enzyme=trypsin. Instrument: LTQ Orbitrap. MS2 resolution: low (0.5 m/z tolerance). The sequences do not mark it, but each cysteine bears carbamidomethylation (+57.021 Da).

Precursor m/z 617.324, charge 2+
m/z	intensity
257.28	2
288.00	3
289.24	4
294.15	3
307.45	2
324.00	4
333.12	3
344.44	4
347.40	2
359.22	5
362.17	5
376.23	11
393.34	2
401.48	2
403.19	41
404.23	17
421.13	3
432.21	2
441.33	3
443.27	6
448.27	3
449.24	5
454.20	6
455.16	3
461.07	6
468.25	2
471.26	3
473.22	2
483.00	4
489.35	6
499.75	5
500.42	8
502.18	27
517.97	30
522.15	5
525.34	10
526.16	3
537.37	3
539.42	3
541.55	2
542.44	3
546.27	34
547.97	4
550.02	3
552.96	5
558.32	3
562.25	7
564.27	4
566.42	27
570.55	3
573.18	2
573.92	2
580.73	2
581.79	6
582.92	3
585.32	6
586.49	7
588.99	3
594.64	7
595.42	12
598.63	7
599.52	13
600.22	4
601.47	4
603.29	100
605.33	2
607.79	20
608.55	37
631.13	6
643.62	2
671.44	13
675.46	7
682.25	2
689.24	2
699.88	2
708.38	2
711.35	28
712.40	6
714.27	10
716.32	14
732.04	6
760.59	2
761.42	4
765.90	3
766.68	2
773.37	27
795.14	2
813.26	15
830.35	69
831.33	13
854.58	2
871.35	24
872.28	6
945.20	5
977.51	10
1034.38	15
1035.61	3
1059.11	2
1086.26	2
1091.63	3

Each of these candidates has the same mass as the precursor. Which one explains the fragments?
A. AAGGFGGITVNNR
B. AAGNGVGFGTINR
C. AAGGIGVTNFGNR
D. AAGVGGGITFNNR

Candidate A. Ion types: b and y; matched: 21 for A, 10 for B, 15 for C and 13 for D.

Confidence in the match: firm, 99%
Annotation: y3 (403.19), y4 (502.18), y5 (603.29), y6 (716.32), y7 (773.37), y8 (830.35), y9 (977.51), y10 (1034.38), y10^2+ (517.97), y11^2+ (546.27), b6 (461.07), b9-H2O (714.27), a5 (376.23), b10-H2O or y8-NH3 (813.26), precursor-H2O^2+ (608.55)